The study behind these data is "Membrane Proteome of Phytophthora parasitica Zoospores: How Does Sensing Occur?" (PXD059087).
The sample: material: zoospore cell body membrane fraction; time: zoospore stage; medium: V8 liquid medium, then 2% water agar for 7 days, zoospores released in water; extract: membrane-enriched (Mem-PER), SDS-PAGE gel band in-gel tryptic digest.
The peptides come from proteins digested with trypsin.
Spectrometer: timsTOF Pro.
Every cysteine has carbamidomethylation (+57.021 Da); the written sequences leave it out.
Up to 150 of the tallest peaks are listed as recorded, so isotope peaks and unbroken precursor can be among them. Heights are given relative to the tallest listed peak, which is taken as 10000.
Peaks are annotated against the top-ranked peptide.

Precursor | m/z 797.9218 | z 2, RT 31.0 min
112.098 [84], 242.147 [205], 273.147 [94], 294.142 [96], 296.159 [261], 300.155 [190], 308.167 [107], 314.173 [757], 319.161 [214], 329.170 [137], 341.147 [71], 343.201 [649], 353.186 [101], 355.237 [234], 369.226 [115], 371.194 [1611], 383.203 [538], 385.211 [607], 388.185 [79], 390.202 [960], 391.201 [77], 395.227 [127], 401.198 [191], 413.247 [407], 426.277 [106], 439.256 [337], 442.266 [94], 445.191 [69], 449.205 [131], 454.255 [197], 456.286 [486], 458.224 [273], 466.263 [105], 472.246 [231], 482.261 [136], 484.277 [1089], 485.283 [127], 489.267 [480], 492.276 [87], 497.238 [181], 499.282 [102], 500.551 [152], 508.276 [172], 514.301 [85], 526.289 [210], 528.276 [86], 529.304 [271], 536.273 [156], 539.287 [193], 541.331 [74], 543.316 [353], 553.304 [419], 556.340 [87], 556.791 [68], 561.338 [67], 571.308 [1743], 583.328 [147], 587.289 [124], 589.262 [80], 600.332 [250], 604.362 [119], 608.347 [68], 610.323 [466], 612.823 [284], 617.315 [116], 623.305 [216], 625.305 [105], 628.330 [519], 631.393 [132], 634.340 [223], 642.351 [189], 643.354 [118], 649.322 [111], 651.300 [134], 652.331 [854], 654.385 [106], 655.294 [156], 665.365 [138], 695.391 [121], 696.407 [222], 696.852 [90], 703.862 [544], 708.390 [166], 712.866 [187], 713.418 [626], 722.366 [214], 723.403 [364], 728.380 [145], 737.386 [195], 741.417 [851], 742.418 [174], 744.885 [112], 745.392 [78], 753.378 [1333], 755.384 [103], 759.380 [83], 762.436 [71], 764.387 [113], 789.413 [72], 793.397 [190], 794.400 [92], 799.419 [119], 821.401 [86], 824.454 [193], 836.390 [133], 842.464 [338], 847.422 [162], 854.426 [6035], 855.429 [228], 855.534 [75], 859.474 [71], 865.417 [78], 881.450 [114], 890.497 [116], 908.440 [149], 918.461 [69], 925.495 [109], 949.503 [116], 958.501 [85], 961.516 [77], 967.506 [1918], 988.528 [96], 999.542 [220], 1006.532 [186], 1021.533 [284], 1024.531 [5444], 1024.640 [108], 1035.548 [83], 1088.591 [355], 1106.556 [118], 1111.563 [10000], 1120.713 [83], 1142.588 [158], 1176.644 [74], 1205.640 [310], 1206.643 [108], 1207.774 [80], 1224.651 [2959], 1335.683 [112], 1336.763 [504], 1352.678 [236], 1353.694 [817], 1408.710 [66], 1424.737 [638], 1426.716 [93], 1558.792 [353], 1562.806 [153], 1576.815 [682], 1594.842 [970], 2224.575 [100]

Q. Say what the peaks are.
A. {"319.161": "y3+ +DGK", "390.202": "y4+ +A", "489.267": "y5+ +V", "652.331": "y6+ +Y", "753.378": "y7+ +T", "854.426": "y8+ +T", "967.506": "y9+ +I", "1024.531": "y10+ +G", "1111.563": "y11+ +S", "1224.651": "y12+ +L", "612.823": "y12++", "1353.694": "y13+ +E", "1424.737": "y14+ +A", "712.866": "y14++", "242.147": "b3+ +AVA", "371.194": "b4+ +E", "484.277": "b5+ +L", "571.308": "b6+ +S", "628.330": "b7+ +G", "741.417": "b8+ +I", "842.464": "b9+ +T", "1205.640": "b12+ +TYV", "472.246": "y5-NH3+", "949.503": "y9-H2O+", "1006.532": "y10-H2O+", "1335.683": "y13-H2O+", "703.862": "y14-H2O++", "353.186": "b4-H2O+", "466.263": "b5-H2O+", "553.304": "b6-H2O+", "610.323": "b7-H2O+", "723.403": "b8-H2O+", "824.454": "b9-H2O+", "925.495": "b10-H2O+", "543.316": "a6+", "600.332": "a7+", "713.418": "a8+", "789.413": "precursor-NH3++", "1594.842": "precursor+", "296.159": "internal AEL-H2O", "300.155": "internal VAE", "314.173": "internal AEL", "449.205": "internal YVAD", "485.283": "b5+ M+1", "742.418": "b8+ M+1", "855.429": "y8+ M+1", "1206.643": "b12+ M+1"}

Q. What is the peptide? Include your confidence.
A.
  AVAELSGITTYVADGK (0.99)